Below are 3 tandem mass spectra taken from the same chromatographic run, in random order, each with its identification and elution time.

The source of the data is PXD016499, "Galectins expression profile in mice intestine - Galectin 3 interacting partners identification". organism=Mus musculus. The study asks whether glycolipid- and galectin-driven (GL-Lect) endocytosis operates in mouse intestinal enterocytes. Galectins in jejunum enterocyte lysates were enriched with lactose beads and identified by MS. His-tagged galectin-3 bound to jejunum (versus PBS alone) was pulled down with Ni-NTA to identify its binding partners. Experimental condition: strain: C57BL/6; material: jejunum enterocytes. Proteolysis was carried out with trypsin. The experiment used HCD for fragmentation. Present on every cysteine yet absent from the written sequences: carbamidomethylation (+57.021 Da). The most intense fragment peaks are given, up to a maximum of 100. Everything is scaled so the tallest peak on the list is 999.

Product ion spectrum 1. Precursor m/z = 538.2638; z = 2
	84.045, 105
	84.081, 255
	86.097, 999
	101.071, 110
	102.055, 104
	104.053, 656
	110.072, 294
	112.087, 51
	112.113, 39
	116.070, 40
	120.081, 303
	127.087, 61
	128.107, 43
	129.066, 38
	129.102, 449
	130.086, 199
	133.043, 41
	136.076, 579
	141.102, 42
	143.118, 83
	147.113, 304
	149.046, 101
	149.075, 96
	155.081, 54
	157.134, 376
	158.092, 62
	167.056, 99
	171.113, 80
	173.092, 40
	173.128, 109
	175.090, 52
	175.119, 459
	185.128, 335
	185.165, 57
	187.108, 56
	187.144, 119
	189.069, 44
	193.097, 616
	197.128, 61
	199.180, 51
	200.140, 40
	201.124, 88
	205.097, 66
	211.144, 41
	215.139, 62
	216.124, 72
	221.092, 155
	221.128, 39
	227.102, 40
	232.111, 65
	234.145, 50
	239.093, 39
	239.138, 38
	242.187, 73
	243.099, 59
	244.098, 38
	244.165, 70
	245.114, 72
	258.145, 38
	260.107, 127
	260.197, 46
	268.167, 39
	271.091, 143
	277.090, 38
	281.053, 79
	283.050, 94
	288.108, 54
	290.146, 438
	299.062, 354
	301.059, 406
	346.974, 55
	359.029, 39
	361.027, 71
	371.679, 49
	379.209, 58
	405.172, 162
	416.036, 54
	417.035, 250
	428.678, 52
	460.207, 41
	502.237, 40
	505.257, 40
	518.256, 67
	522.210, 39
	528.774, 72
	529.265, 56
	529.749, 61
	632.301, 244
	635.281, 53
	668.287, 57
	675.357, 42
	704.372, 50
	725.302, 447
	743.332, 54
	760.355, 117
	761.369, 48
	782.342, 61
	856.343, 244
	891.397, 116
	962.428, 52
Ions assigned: 175.119: y1, 290.146: y2, 405.172: y3, 518.256: y4, 632.301: y5, 760.355: y6, 891.397: y7, 962.428: y8, 185.128: b2, 158.092: y1-NH3, 743.332: y6-NH3, 371.679: y6-H2O++, 157.134: a2, 529.265: precursor-H2O++, 529.749: precursor-NH3++, 84.045: immonium Q-NH3, 86.097: immonium L/I, 101.071: immonium Q, 104.053: immonium M, 112.087: immonium R-NH3
Ranked matches:
  LAMQNLN[Deamidated]DR (99%)
tR = 40.5 min

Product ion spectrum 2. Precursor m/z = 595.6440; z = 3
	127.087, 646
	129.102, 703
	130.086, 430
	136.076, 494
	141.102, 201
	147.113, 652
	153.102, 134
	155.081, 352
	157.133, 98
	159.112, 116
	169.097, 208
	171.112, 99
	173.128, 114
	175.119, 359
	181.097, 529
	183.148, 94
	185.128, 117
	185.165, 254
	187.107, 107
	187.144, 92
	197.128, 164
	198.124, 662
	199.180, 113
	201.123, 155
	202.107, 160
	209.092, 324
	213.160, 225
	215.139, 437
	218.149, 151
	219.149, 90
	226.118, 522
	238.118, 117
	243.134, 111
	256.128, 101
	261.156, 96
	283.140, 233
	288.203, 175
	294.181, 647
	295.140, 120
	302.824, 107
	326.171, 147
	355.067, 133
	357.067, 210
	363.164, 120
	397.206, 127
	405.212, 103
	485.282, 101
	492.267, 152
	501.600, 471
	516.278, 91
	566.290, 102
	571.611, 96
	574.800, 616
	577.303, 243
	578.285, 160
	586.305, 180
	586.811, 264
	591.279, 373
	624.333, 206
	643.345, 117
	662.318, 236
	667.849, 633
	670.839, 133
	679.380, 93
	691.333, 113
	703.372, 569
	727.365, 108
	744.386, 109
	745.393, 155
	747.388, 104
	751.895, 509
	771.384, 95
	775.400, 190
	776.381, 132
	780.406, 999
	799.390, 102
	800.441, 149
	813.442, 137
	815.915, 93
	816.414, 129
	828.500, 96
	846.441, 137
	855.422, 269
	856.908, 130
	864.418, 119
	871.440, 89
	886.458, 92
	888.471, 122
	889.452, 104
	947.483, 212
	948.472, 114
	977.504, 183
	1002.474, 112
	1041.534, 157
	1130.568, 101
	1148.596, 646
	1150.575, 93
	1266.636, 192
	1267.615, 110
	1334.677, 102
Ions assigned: 147.113: y1, 294.181: y2, 1148.596: y9, 574.800: y9++, 624.333: y10++, 667.849: y11++, 703.372: y12++, 751.895: y13++, 501.600: y13+++, 780.406: y14++, 155.081: b1, 226.118: b2, 283.140: b3, 129.102: y1-H2O, 130.086: y1-NH3, 405.212: y3-H2O, 566.290: y9-NH3++, 209.092: b2-NH3, 363.164: b4-NH3, 127.087: a1, 198.124: a2, 141.102: int. PA-CO, 159.112: int. SV-CO, 169.097: int. PA, 187.107: int. SV, 197.128: int. VP, 238.118: int. PAS-H2O, 256.128: int. PAS
Ranked matches:
  [Delta:H(2)C(2)]-QAGPASVPLRTEEEFK (90%)
tR = 53.8 min

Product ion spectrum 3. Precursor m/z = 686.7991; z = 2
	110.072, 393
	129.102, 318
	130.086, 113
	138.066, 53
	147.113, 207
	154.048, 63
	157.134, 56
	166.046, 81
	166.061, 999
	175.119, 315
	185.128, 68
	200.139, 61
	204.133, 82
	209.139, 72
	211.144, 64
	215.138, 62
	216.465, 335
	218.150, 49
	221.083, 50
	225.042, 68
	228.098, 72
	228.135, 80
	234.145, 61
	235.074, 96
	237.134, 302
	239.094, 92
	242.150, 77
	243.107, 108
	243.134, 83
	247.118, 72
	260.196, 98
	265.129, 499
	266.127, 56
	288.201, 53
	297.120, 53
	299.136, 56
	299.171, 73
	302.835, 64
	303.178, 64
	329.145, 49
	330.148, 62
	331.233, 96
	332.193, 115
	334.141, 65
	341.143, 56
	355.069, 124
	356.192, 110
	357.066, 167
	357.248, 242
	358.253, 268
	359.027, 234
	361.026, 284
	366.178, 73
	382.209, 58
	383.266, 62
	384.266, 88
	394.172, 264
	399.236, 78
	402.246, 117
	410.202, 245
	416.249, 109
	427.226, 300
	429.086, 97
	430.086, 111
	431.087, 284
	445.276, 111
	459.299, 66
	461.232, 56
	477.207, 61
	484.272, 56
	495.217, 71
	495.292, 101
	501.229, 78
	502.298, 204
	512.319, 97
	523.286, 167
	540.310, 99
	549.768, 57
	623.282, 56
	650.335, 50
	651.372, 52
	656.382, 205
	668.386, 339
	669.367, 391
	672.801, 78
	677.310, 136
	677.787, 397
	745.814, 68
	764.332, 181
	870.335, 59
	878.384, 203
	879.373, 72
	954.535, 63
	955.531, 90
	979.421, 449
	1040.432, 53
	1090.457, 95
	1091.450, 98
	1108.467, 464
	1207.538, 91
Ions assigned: 175.119: y1, 303.178: y2, 402.246: y3, 677.310: y5, 764.332: y6, 878.384: y7, 979.421: y8, 1108.467: y9, 1207.538: y10, 166.061: b1, 265.129: b2, 394.172: b3, 495.217: b4, 330.148: y5-H2O++, 1090.457: y9-H2O, 1091.450: y9-NH3, 247.118: b2-H2O, 477.207: b4-H2O, 138.066: a1, 237.134: a2, 366.178: a3, 677.787: precursor-H2O++, 110.072: immonium H
Ranked matches:
  [Formyl]-HVETNSCDVQR (90%)
tR = 25.0 min